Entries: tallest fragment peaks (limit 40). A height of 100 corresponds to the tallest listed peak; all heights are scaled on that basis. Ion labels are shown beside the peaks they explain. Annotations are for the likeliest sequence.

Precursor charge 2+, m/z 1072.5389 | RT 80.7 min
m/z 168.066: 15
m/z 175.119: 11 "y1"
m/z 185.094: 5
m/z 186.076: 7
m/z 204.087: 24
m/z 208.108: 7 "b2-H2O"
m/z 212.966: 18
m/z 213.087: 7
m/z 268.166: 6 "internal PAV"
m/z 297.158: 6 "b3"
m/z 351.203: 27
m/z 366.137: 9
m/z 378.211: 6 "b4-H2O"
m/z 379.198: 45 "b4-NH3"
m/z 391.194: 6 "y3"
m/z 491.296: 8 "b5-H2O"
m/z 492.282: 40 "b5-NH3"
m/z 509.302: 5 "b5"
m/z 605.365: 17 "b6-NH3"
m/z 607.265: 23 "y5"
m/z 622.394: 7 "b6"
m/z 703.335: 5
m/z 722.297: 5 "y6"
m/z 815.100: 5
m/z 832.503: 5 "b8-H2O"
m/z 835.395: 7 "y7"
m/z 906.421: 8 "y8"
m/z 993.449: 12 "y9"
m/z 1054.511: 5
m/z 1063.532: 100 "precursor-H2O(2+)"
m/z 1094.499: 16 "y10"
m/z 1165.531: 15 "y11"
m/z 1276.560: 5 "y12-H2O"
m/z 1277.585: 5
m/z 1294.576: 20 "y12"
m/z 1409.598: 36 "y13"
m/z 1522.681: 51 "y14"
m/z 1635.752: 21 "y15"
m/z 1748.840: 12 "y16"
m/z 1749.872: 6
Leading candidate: QPAVLILDEATSALDSESER
Conf.: 99%
Next best: -
Modifications: none
Calculated mass: 2143.0645 Da
Error: -0.6 ppm
Share of listed intensity explained: 78%
Species: Bos taurus
Measured neutral mass: 2143.063 Da

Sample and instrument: The specimen is from Bos taurus. Sample details: strain: German Holstein; material: kidney cortex and medulla; medium: total mixed ration, 15% crude protein. Digestion: trypsin. Instrument for these spectra: Q Exactive HF.